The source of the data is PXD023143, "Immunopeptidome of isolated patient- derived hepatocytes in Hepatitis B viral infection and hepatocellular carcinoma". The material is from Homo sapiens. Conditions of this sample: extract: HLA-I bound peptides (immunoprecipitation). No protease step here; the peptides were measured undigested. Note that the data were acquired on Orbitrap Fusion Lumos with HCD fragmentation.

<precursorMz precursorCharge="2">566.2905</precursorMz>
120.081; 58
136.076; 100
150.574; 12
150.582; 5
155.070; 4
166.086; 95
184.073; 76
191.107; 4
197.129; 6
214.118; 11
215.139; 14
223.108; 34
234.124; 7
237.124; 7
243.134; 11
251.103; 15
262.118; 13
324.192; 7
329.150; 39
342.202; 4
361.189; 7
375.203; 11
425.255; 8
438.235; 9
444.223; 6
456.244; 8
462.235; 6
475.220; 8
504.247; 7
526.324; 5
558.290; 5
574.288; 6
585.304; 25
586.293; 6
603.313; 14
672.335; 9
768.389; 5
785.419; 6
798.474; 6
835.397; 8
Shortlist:
#1 ELVNFLSYF: near certain, 99%
Formula: C56H78N10O15
Monoisotopic mass: 1130.5648 Da
Intensity explained: 72%
From protein: Apolipoprotein A-II (APOA2, P02652)
Order taken from the database: E1-L2, L6-S7
Fragment assignments:
y1 166.086
y2 329.150
b2 243.134
b3 342.202
b4 456.244
b5 603.313
b3-H2O 324.192
b4-H2O 438.235
b5-H2O 585.304
b7-H2O 785.419
a2 215.139
internal-VN 214.118
internal-SY-CO 223.108
internal-NF-CO 234.124
internal-SY 251.103
internal-NF 262.118
internal-VNF 361.189
internal-NFL 375.203
internal-NFLS 462.235
Imm-F 120.081
Imm-Y 136.076